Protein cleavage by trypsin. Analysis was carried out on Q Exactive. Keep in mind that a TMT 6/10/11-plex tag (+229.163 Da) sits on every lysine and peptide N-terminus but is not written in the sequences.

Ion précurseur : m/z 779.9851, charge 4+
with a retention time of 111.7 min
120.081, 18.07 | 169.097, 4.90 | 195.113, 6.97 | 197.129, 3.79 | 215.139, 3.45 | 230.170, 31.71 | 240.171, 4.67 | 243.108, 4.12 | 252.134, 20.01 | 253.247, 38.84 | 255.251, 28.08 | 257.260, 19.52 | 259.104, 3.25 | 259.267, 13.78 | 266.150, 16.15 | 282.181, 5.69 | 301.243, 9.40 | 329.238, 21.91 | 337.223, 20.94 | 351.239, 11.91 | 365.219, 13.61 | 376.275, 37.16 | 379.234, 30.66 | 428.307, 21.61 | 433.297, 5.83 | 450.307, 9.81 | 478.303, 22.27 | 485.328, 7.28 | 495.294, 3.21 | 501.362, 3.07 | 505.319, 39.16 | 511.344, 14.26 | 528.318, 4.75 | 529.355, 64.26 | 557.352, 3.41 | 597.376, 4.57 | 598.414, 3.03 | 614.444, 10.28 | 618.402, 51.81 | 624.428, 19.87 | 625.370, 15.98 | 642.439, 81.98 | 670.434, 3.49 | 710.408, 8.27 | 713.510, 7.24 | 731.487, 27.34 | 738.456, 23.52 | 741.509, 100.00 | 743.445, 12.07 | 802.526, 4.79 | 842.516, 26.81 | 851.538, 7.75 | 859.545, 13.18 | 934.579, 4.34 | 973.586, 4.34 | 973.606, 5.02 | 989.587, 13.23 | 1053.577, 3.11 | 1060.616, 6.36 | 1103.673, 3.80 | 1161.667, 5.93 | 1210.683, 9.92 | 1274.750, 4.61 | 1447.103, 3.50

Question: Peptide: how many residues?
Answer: 26 residues.

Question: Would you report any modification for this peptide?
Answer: No.

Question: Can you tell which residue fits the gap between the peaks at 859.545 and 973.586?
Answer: Measured gap 114.041 versus residue mass 114.043: a match to asparagine (N).

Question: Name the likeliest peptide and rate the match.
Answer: VVTIVPPGIPPAIVFILTSNGAILEK
Probability correct: 99%

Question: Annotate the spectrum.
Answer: 376.275 y1, 505.319 y2, 618.402 y3, 731.487 y4, 802.526 y5, 859.545 y6, 973.586 y7, 1060.616 y8, 1161.667 y9, 1274.750 y10, 329.238 b1, 428.307 b2, 529.355 b3, 642.439 b4, 741.509 b5, 842.516 y6-NH3, 511.344 b3-H2O, 624.428 b4-H2O, 301.243 a1, 501.362 a3, 614.444 a4, 713.510 a5, 169.097 int(PA), 195.113 int(PP), 197.129 int(VP), 215.139 int(TI), 243.108 int(NGA), 252.134 int(PPG), 259.104 int(SNG), 266.150 int(PPA), 282.181 int(PAI), 365.219 int(PPGI), 379.234 int(IPPA), 478.303 int(PPAIV), 528.318 int(PAIVF), 625.370 int(PPAIVF), 120.081 Imm-F, 230.170 tag ion

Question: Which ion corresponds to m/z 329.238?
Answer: The signal at m/z 329.238 is annotated b1: the first residue (V), charge 1+.

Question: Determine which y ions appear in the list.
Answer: y1, y2, y3, y4, y5, y6, y7, y8, y9 and y10.